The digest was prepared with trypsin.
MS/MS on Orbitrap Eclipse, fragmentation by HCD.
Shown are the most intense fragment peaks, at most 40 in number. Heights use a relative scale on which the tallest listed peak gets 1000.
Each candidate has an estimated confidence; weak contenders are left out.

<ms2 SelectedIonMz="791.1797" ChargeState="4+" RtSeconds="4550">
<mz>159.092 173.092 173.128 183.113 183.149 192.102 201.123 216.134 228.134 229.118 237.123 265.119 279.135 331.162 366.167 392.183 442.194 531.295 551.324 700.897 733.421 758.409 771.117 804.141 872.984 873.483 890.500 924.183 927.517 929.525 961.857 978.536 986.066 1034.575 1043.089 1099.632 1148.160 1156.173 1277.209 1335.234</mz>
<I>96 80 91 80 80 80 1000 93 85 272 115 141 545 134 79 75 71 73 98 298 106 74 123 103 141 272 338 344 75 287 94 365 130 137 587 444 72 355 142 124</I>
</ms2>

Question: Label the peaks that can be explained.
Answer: a2 at 201.123 | y18++ at 1043.089 | y19++ at 1099.632 | y26+++ at 978.536 | y20++ at 1156.173 | y25+++ at 924.183 | y24+++ at 890.500 | y12++ at 700.897 | y16++ at 929.525 | y15++ 13C at 873.483 | b2 at 229.118 | y15++ at 872.984 | YT internal at 265.119 | y18-NH3++ at 1034.575 | y17++ at 986.066 | y20+++ at 771.117 | YT-CO internal at 237.123 | y19+++ at 733.421 | y21+++ at 804.141 | y9++ at 551.324 | IN internal at 228.134 | b3 at 392.183 | y13++ at 758.409

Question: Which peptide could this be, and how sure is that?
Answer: DIYTGDSVLINIITKDGIEVRTLTLRQD
Confidence: 99%
Other contenders: none

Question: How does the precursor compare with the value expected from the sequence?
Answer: Against the calculated m/z of 791.1818, the error is -2.6 ppm.